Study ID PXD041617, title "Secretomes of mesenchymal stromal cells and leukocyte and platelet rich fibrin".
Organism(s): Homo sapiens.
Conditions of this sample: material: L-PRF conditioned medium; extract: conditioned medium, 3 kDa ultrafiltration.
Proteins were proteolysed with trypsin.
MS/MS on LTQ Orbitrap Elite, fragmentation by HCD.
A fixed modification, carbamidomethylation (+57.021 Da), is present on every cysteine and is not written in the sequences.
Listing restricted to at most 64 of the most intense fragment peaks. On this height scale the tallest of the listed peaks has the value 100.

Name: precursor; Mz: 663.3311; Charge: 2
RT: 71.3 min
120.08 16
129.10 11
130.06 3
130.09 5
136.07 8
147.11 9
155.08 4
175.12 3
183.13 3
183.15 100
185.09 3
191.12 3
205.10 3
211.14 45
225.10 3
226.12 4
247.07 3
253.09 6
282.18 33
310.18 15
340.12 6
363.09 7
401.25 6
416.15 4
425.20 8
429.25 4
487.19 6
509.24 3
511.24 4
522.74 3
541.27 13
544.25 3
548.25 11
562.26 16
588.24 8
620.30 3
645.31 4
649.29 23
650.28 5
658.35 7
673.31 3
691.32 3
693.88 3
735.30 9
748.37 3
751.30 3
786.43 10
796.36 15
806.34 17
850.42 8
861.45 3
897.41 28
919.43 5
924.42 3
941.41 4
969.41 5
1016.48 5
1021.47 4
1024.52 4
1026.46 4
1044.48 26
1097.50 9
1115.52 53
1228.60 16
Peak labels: y1 = 147.11; y2 = 310.18; y3 = 425.20; y4 = 562.26; y5 = 649.29; y6 = 796.36; y7 = 897.41; y8 = 1044.48; y8^2 = 522.74; y9 = 1115.52; y10 = 1228.60; b2 = 211.14; b3 = 282.18; b4 = 429.25; b9 = 1016.48; y1-18 = 129.10; y1-17 = 130.09; y4-18 = 544.25; y8-18 = 1026.46; y9-18 = 1097.50; a2 = 183.15; a4 = 401.25; SH internal = 225.10; HD internal = 253.09; SHD internal = 340.12; HDY internal = 416.15; FSHD internal = 487.19; imm(F) = 120.08; imm(Y) = 136.07
Top candidate: PLAFTFSHDYK
Conf.: confident
Elemental formula: C64H88N14O17
Calculated monoisotopic mass: 1324.6452 Da
Error: +1.9 ppm
Share of listed intensity explained: 73%
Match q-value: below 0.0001
Source protein: Apolipoprotein B-100 (APOB, P04114)
Location: 1937-1947
Organism: Homo sapiens
Measured neutral mass: 1324.648 Da